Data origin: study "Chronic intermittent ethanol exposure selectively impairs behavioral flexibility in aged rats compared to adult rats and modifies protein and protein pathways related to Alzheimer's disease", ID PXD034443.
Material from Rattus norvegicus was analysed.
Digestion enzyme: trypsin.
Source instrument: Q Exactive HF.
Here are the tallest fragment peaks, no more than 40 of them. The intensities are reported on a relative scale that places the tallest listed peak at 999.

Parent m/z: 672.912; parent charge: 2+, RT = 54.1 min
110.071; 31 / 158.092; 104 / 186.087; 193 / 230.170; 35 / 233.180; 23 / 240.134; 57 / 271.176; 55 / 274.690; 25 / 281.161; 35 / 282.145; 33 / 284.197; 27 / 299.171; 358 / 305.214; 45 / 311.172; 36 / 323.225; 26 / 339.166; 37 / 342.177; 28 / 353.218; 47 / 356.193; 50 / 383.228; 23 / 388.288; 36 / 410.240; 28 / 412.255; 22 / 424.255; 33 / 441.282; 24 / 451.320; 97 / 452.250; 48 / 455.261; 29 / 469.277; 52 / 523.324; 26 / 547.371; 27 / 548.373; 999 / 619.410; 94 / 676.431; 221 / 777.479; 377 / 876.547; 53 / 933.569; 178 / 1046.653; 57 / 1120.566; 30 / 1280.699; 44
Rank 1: NALLGVTGAPK(+304.21)
Conf.: near certain
Modifications: a TMTpro tag on K11 | Bond coverage: 9 of 10 | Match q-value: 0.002 | Protein's organism: Rattus norvegicus | Order not shown by the fragments: N1-A2
Assigned peaks: a2 = 158.092, b2 = 186.087, a3 = 271.176, b3-H2O = 281.161, b3-NH3 = 282.145, internal LLG = 284.197, b3 = 299.171, cleaved tag = 305.214, b4 = 412.255, a5 = 441.282, y1 = 451.320, b5-NH3 = 452.250, b5 = 469.277, y2 = 548.373, y3 = 619.410, y4 = 676.431, y5 = 777.479, y6 = 876.547, y7 = 933.569, y8 = 1046.653